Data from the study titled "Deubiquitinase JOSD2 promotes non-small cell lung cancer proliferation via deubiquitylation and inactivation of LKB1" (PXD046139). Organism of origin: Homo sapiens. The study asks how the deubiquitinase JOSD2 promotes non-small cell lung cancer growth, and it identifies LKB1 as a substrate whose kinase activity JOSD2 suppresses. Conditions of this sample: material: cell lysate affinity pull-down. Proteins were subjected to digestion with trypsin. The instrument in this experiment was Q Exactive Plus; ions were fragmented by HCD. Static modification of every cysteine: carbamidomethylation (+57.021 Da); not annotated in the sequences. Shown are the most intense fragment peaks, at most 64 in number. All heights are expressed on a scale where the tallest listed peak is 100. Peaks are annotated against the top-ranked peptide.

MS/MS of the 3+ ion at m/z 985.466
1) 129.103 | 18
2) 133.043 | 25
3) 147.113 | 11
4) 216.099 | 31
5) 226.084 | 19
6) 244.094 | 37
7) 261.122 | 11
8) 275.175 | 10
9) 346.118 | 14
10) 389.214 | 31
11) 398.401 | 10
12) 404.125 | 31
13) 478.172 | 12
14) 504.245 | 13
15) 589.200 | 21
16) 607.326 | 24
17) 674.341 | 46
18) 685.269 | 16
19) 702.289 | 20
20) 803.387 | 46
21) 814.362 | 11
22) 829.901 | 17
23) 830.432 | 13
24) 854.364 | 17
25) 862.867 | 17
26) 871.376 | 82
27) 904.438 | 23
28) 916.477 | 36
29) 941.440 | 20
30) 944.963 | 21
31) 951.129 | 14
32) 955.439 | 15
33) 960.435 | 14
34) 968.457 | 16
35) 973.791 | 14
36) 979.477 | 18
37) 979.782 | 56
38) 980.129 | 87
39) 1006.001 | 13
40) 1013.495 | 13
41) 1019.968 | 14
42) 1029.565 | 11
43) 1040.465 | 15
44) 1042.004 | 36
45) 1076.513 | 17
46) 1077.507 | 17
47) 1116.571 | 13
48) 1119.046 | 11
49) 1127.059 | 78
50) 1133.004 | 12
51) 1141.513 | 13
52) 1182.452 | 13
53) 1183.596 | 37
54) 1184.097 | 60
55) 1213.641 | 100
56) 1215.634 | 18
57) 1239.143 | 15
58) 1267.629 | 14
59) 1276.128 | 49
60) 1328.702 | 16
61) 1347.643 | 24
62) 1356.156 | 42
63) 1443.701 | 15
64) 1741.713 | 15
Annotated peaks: 129.103 = y1-H2O, 133.043 = Imm-C(cam), 147.113 = y1, 216.099 = a2, 226.084 = b2-H2O, 244.094 = b2, 275.175 = y2, 346.118 = internal CGQ, 389.214 = y3, 404.125 = b3, 504.245 = y4, 589.200 = b5, 607.326 = y11^2+, 674.341 = y6, 685.269 = b6-NH3, 702.289 = b6, 803.387 = y7, 862.867 = b16-NH3^2+, 871.376 = b16^2+, 904.438 = y25^3+, 916.477 = y8, 944.963 = y17^2+, 979.477 = p-H2O^3+, 979.782 = p-NH3^3+, 1013.495 = y18^2+, 1019.968 = b19^2+, 1029.565 = y9, 1042.004 = y19^2+, 1076.513 = b20^2+, 1127.059 = y21^2+, 1183.596 = y22^2+, 1184.097 = y22^2+ iso1, 1213.641 = y11, 1267.629 = y24-NH3^2+, 1276.128 = y24^2+, 1347.643 = y25-NH3^2+, 1356.156 = y25^2+, 1443.701 = y13
Possible peptides:
1) NECGQLGLGHTESKDDPSLIEGLDNQK: 99%
PTMs: only the fixed ones; Chemical formula: C121H196N36O48S; Explained intensity: 73%; Backbone bonds with an ion: 17 of 26; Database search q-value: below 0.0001; Neutral mass: 2953.376 Da; Order taken from the database: N1-E2, G4-Q5, G7-L8, T11-K14, P17-S18, G22-L23